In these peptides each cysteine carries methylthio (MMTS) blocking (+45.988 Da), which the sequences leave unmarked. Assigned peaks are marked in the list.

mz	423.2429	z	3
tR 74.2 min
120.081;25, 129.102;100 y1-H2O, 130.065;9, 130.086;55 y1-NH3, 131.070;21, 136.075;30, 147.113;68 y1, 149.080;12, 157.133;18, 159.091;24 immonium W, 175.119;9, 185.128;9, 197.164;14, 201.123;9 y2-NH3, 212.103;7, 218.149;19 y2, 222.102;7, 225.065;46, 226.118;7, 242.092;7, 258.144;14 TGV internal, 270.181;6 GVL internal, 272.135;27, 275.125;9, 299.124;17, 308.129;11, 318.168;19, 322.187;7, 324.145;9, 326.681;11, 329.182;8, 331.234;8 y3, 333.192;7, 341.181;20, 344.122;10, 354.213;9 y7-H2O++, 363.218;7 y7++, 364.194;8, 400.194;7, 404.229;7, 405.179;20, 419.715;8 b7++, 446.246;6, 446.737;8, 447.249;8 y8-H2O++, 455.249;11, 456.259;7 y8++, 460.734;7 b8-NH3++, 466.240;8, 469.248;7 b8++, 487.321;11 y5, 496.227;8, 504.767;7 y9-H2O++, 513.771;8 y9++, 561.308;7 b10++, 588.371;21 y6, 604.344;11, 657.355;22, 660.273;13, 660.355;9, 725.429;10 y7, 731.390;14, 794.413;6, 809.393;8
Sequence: KIDWHTGVLAK - 99%
Modifications: none; Chemical formula: C59H94N16O15; Theoretical neutral mass: 1266.7085 Da; Matched intensity: 43%; Source protein: Dihydrolipoyl dehydrogenase (AXG93_369s1030, A0A176VSI1); Residues: 320-330; Neutral mass: 1266.707 Da; Residues the ladder does not order: K1-I2

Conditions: Biological source: Marchantia polymorpha. Proteolysis was carried out with trypsin. Precursors were fragmented using HCD; instrument: Orbitrap Exploris 480.